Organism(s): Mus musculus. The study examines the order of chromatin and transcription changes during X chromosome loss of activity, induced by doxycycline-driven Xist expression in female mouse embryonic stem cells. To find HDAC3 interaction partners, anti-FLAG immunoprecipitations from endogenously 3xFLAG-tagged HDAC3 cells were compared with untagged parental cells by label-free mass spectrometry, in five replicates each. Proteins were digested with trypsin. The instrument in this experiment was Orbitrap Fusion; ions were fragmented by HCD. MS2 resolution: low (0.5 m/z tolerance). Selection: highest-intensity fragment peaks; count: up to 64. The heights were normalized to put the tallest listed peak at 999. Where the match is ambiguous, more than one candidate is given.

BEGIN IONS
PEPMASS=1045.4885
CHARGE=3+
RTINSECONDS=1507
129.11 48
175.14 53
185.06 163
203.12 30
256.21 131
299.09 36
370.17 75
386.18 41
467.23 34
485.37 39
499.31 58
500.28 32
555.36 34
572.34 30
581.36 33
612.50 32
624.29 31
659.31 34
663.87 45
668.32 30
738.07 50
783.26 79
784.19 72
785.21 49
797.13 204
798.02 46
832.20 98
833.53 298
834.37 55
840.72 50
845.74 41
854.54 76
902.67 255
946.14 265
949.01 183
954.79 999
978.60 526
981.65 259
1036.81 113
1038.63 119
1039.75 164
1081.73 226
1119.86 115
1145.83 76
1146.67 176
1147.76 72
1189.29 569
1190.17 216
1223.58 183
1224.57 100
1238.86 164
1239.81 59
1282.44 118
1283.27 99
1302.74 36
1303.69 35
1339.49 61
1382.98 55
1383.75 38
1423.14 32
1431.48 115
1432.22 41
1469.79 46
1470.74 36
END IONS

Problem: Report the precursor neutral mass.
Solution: Neutral mass = 3 × (m/z − 1.00728) = 3133.444 Da.

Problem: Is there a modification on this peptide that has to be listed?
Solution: None.

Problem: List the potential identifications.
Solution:
1. TTAPSNSVSQSLASPNPGSKPSTAQCASESSR [98%]

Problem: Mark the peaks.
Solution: 370.17 y7^2+, 1223.58 y12, 612.50 y12^2+, 797.13 y16^2+, 902.67 y18^2+, 946.14 y19^2+, 981.65 y20^2+, 1081.73 y22^2+, 1145.83 y23^2+, 1189.29 y24^2+, 1238.86 y25^2+, 1282.44 y26^2+, 1382.98 y28^2+, 1431.48 y29^2+, 954.79 y29^3+, 978.60 y30^3+, 203.12 b2, 572.34 b6, 659.31 b7, 185.06 b2-H2O, 256.21 b3-H2O, 1224.57 y12 M+1

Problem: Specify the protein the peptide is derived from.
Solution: GAS2-like protein 3 (Gas2l3, Q3UWW6), residues 396 to 427.

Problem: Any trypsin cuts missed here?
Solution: None were missed.